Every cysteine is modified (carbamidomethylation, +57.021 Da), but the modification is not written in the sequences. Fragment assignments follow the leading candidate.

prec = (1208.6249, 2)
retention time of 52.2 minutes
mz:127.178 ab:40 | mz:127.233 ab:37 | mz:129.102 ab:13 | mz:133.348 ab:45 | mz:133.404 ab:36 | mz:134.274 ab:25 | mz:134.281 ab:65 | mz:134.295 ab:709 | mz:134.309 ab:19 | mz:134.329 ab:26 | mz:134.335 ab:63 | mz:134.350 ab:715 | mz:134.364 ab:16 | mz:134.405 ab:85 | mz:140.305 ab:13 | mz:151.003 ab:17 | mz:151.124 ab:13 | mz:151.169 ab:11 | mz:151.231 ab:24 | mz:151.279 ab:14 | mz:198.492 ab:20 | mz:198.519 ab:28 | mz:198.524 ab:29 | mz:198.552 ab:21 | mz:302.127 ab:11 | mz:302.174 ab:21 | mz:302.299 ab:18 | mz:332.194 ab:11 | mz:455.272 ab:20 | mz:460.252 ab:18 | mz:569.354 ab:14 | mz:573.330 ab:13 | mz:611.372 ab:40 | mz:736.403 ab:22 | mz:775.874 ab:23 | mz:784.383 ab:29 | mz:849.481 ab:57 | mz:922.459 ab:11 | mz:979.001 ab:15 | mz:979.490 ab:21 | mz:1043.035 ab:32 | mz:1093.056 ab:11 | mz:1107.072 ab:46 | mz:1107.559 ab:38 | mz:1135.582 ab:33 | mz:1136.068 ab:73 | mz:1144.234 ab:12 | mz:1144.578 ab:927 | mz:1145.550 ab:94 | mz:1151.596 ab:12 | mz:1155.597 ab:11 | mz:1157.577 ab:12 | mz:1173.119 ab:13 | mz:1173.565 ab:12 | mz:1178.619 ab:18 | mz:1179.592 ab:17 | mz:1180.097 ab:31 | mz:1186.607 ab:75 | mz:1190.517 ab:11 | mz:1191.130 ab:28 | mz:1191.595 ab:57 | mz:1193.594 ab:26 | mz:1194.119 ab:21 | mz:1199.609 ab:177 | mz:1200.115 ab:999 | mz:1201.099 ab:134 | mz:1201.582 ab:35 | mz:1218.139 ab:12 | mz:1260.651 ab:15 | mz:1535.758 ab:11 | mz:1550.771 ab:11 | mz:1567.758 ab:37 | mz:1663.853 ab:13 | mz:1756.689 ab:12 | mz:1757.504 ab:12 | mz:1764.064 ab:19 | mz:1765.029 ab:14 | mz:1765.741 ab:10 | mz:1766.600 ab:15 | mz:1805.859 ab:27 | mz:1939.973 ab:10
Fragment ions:
332.194 → y3 +QGK
460.252 → y4 +Q
573.330 → y5 +I
736.403 → y6 +Y
849.481 → y7 +I
1260.651 → y11
1805.859 → y16
1151.596 → y20(2+)
455.272 → b4
611.372 → b5 +R
1567.758 → b14
784.383 → b14(2+)
922.459 → b16(2+) +IY
979.001 → b17(2+) +I
1043.035 → b18(2+) +Q
1107.072 → b19(2+) +Q
1135.582 → b20(2+) +G
129.102 → y1-H2O
1186.607 → y10-NH3
1107.559 → y19-NH3(2+)
775.874 → b14-NH3(2+)
1939.973 → b17-NH3
1199.609 → precursor-H2O(2+)
1200.115 → precursor-NH3(2+)
Likeliest peptide: NALRRPSYTN[Ammonia-loss]GPQEIYIQQGK
Reliability: 0.45
Lower-ranked matches: NALRRPSYTNGPQ[Ammonia-loss]EIYIQQGK - 0.25
Measured neutral mass: 2415.235 Da

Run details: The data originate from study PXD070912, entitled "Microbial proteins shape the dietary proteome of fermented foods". Recorded for this sample: material: tempeh; extract: SDS lysate, S-Trap tryptic peptides. Protease used: trypsin. The mass spectrometer used was Orbitrap Exploris 480, with HCD as the fragmentation method.